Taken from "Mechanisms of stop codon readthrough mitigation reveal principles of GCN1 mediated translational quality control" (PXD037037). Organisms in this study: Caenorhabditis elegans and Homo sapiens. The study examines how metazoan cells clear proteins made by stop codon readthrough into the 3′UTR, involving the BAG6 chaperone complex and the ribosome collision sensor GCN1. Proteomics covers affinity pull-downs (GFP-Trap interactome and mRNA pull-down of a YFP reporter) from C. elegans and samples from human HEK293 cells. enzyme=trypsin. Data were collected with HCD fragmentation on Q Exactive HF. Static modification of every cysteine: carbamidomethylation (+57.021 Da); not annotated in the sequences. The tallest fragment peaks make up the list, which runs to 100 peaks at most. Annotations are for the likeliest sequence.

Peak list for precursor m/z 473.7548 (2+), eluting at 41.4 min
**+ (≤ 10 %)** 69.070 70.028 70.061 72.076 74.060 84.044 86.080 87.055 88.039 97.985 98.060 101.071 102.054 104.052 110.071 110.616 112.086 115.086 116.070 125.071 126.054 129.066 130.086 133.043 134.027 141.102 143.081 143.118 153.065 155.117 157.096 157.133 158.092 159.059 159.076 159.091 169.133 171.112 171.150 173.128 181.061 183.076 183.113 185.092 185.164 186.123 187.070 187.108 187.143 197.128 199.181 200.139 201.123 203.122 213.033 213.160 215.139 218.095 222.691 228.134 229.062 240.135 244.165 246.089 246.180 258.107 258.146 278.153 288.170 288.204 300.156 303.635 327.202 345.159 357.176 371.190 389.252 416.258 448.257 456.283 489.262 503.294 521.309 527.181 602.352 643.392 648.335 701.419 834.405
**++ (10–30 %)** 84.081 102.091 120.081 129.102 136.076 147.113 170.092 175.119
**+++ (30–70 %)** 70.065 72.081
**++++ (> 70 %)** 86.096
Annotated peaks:
147.113 → y1+ +K
246.180 → y2+ +V
489.262 → y4+ +EN
602.352 → y5+ +L
701.419 → y6+ +V
246.089 → b2+ +NM
345.159 → b3+ +V
129.102 → y1-H2O+
130.086 → y1-NH3+
229.062 → b2-NH3+
87.055 → a1+
218.095 → a2+
357.176 → internal-LEN
72.081 → V immonium
84.044 → E-H2O immonium
84.081 → K-NH3 immonium
86.096 → L/I immonium
102.054 → E immonium
104.052 → M immonium
Proposed peptide: NMVLENVK, probability 0.60
Measured neutral mass: 945.495 Da